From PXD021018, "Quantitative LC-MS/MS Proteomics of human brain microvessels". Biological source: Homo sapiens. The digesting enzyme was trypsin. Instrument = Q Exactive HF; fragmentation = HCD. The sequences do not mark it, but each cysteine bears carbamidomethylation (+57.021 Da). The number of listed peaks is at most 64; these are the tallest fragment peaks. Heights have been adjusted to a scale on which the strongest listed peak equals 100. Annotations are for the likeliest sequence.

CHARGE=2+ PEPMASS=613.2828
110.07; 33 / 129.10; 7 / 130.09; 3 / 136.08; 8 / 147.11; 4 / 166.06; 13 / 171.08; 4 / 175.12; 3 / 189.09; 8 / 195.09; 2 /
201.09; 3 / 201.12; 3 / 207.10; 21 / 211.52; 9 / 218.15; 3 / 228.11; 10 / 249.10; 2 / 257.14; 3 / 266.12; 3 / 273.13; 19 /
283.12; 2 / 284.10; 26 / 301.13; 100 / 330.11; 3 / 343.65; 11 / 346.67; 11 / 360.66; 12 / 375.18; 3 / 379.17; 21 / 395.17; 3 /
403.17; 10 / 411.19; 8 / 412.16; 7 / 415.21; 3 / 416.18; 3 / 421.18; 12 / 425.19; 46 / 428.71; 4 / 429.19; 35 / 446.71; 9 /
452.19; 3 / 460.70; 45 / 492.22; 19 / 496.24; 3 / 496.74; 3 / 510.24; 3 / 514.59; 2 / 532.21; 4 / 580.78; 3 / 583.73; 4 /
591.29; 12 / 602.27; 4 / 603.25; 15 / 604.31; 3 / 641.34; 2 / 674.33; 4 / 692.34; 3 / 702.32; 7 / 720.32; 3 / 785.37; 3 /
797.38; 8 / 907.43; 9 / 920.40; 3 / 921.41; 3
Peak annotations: y2 +TS (207.10), y8 (797.38), b2 +YH (301.13), b3 +Q (429.19), b6 +PGH (720.32), b6^2+ (360.66), b7^2+ +E (425.19), b8 +A (920.40), b8^2+ (460.70), b9^2+ +V (510.24), y2-18 (189.09), y9-18 (907.43), b2-18 (283.12), b3-17 (412.16), b7-18^2+ (416.18), b8-17^2+ (452.19), a2 (273.13), int GH (195.09), int EA (201.09), int VT (201.12), int HQ (266.12), int GHEA (395.17), int PGHE (421.18), int PGHEA (492.22), int PGHEAV (591.29), Imm-H (110.07), Imm-Y (136.08), b8 iso1 (921.41)
Proposed sequence: YHQPGHEAVTS (prob. 98%)
PTMs: none | Molecular formula: C53H76N16O18 | Calculated mass: 1224.5523 Da | Mass error: -1.1 ppm | Explained intensity: 65% | Cleavages seen: 6 of 10 | Measured neutral mass: 1224.551 Da